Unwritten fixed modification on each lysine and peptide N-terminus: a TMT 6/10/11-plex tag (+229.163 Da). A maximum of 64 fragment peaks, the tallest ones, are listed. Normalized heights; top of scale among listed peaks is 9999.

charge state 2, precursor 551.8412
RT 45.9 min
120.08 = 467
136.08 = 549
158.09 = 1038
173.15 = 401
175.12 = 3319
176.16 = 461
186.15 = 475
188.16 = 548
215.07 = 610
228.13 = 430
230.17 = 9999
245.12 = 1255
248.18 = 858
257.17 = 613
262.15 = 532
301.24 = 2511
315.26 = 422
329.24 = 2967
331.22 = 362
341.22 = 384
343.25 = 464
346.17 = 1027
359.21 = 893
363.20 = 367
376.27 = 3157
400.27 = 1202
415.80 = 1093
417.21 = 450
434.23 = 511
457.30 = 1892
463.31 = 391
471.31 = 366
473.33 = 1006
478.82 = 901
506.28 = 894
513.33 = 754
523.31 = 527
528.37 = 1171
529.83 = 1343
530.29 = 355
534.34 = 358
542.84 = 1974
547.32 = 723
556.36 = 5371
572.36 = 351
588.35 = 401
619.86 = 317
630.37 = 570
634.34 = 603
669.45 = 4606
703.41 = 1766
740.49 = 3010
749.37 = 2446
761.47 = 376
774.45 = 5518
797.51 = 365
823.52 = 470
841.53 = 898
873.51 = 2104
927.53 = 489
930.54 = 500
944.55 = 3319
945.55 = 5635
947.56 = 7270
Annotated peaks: 175.12 y1 +R; 262.15 y2 +S; 363.20 y3 +T; 434.23 y4 +A; 547.32 y5 +L; 703.41 y7 +GV; 774.45 y8 +A; 329.24 b1 +V; 400.27 b2 +A; 457.30 b3 +G; 556.36 b4 +V; 669.45 b5 +L; 740.49 b6 +A; 841.53 b7 +T; 158.09 y1-17; 245.12 y2-17; 346.17 y3-17; 417.21 y4-17; 530.29 y5-17; 823.52 b7-18; 301.24 a1; 528.37 a4; 542.84 p-18^2; 228.13 internal-AGV; 341.22 internal-AGVL; 230.17 tag ion
First choice: VAGVLATSR
Estimated probability: 99%
Next best: none close
Elemental formula: C45[13C]4H88N13[15N]O14; Monoisotopic mass: 1101.6709 Da; Precursor error: -2.8 ppm; Cleavages seen: 8 of 8; Neutral mass: 1101.668 Da

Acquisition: Organism(s): Drosophila melanogaster. Conditions of this sample: run type: fraction series; strain: w1118; material: thorax (skeletal muscle), male; mixed conditions: age 1 week and 8 weeks; fraction: 3. Proteolysis: trypsin. The spectra come from Orbitrap Fusion, and fragmentation was by HCD.